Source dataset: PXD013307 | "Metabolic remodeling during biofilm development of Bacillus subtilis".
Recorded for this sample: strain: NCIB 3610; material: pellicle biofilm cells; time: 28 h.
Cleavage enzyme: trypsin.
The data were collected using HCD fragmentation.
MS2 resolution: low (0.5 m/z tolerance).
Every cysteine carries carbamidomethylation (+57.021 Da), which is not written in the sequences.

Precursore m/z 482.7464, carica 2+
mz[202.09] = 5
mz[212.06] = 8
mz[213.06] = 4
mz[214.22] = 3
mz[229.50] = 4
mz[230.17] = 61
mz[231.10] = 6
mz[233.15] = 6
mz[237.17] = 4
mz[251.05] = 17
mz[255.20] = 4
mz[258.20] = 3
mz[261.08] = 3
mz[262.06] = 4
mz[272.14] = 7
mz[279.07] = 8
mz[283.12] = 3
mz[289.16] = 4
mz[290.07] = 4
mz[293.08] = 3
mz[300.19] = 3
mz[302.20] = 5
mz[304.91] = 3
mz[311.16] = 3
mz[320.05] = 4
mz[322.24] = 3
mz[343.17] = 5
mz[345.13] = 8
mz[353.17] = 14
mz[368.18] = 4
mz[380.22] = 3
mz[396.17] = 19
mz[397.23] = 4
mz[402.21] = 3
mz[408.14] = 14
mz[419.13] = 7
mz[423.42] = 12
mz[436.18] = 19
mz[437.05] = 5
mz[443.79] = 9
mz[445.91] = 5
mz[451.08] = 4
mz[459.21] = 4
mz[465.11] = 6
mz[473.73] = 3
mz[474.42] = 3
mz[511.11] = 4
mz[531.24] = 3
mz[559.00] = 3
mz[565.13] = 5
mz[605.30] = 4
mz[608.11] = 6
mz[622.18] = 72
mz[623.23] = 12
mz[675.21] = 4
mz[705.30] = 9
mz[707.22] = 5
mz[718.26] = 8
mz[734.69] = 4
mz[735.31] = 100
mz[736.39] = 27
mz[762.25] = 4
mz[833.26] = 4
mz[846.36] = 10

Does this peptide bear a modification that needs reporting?
None.

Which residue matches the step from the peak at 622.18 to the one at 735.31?
It works out to 113.13, which fits leucine or isoleucine (L/I) (residue mass 113.08).

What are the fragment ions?
* 289.16 = y2
* 436.18 = y3
* 565.13 = y4
* 622.18 = y5
* 735.31 = y6
* 230.17 = b2
* 343.17 = b3
* 419.13 = y3-NH3
* 718.26 = y6-NH3
* 846.36 = y7-NH3
* 423.42 = y7-H2O^2
* 212.06 = b2-H2O
* 511.11 = b5-H2O
* 202.09 = a2
* 437.05 = y3 13C
* 623.23 = y5 13C
* 736.39 = y6 13C

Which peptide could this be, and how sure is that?
TQLGEFNR
Probability correct: 99%
Lower-ranked matches: -

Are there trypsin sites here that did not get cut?
None present.

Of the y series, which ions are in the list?
y2, y3, y4, y5 and y6.